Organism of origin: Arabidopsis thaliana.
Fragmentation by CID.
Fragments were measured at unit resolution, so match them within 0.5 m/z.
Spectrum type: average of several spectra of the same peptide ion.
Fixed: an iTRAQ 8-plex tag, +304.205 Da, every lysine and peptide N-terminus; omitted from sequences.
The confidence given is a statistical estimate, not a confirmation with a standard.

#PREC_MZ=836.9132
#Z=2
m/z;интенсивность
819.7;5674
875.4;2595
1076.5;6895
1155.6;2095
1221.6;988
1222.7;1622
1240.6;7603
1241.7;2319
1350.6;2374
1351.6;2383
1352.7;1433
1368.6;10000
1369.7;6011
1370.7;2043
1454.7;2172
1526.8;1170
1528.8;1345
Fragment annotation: 875.4 is y10 | 1076.5 is y12 | 1155.6 is b9 | 1221.6 is y13-H2O | 1222.7 is y13-NH3
Leading candidate: EYSNTGAGAGTANR
Conf.: weak, 60%